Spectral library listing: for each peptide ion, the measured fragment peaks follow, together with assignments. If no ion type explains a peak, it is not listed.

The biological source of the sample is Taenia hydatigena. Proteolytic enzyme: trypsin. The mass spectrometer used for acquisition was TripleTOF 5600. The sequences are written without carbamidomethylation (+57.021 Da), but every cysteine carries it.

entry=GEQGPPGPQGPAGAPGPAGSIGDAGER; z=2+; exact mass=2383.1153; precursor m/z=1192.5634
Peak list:
252.133[12] = int. GPP
361.184[12] = y3+
432.220[100] = y4+
534.263[17] = int. PPGPQG
604.266[35] = y6+
717.352[11] = y7+
804.384[10] = y8+
848.383[20] = b9+
861.404[13] = y9+
905.411[14] = b10+
1006.986[22] = y23++
1029.483[25] = y11+
1086.503[14] = y12+
1165.570[17] = y13-H2O+
1166.527[13] = y13-NH3+
1183.559[87] = y13+
1184.538[21] = b14-NH3+
1201.571[20] = b14+
1254.608[15] = y14+
1311.635[23] = y15+
1479.712[46] = y17+
Match probability: 99%

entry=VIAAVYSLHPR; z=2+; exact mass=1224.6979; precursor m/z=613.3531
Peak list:
136.077[11] = imm. Y
175.121[14] = y1+
272.174[22] = y2+
284.198[27] = b3+
355.234[14] = b4+
392.202[14] = y3-NH3+
409.231[17] = y3+
609.344[24] = y5+
772.410[53] = y6+
871.465[21] = y7+
1013.553[69] = y9+
1225.708[100] = precursor+
Match probability: 99%

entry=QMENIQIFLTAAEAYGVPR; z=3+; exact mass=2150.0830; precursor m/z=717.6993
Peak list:
255.148[31] = y2-NH3+
272.174[66] = y2+
371.244[23] = y3+
428.257[98] = y4+
486.168[31] = b4-NH3+
503.184[24] = b4+
591.318[62] = y5+
598.263[24] = b5-H2O+
599.254[53] = b5-NH3+
616.274[28] = b5+
662.368[66] = y6+
726.319[25] = b6-H2O+
727.321[52] = b6-NH3+
744.331[77] = b6+
791.406[100] = y7+
839.403[19] = b7-H2O+
840.393[60] = b7-NH3+
857.419[32] = b7+
862.434[48] = y8+
933.473[86] = y9+
1034.543[31] = y10+
1147.599[45] = y11+
1200.608[42] = b10-H2O+
1272.645[31] = b11-NH3+
Match probability: 99%

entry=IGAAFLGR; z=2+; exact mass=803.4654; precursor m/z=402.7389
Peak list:
120.082[2] = imm. F
143.120[2] = a2+
171.113[8] = b2+
215.115[2] = y2-NH3+
232.144[3] = y2+
242.151[9] = b3+
285.191[3] = a4+
290.150[2] = int. AAF
313.192[3] = b4+
328.200[2] = y3-NH3+
345.219[7] = y3+
347.172[3] = int. GAAF
460.254[2] = b5+
475.270[2] = y4-NH3+
492.293[26] = y4+
563.331[20] = y5+
573.333[2] = b6+
634.370[38] = y6+
674.357[2] = y7-NH3+
691.388[100] = y7+
Match probability: 99%

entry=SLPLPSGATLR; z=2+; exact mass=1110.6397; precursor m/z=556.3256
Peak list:
173.129[6] = a2+
175.120[2] = y1+
183.148[8] = int. LP-CO
201.124[3] = b2+
211.144[9] = int. LP
298.175[6] = b3+
411.257[3] = b4+
517.313[3] = y5+
604.352[3] = y6+
683.379[3] = y7-H2O+
684.367[2] = y7-NH3+
701.392[100] = y7+
814.469[4] = y8+
911.531[25] = y9+
1111.651[3] = precursor+
Match probability: 99%